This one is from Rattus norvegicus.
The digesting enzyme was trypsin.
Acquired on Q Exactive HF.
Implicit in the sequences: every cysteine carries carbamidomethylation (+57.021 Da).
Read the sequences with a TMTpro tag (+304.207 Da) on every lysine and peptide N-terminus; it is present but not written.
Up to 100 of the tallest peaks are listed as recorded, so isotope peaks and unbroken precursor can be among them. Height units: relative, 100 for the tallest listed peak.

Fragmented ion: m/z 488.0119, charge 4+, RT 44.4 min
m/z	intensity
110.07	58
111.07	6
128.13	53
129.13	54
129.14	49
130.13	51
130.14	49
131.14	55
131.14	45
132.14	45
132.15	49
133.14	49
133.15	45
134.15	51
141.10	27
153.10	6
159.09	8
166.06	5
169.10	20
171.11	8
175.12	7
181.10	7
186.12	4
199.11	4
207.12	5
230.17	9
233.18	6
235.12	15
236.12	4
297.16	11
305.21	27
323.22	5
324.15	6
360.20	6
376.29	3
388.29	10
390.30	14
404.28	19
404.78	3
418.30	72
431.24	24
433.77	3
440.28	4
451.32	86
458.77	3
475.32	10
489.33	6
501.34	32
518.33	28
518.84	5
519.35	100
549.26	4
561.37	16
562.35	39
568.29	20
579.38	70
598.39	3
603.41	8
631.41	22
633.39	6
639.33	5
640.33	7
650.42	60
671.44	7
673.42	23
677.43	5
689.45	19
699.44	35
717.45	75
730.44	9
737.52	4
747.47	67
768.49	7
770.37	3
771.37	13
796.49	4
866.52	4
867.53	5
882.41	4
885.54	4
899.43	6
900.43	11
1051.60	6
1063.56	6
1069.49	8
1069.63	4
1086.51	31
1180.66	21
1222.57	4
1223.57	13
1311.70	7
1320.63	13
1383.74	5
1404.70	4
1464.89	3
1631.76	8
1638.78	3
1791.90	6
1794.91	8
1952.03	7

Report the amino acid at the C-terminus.
R, arginine.

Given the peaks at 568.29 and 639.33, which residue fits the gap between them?
The difference is 71.04, which corresponds to alanine (A), residue mass 71.04.

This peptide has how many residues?
Its length is 14 residues.

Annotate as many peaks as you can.
110.07: immonium H; 111.07: immonium H M+1; 128.13: reporter ion; 129.13: reporter ion; 129.14: reporter ion; 130.13: reporter ion; 130.14: reporter ion; 131.14: reporter ion; 131.14: reporter ion; 132.14: reporter ion; 132.15: reporter ion; 133.14: reporter ion; 133.15: reporter ion; 134.15: reporter ion; 159.09: immonium W; 175.12: y1; 305.21: tag ion; 360.20: y3; 376.29: a1; 404.28: b1; 431.24: y4; 518.33: b2; 568.29: y5; 603.41: a3; 631.41: b3; 639.33: y6; 770.37: y7; 1051.60: b6

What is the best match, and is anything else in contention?
VNIPHWQMAHAQGR - 99%
Probably co-isolated: ITPTPAQK (3+, m/z 488.64): 451.32: y1; 519.35: b2; 579.38: y2; 650.42: y3; 717.45: b4; 747.47: y4; 885.54: b6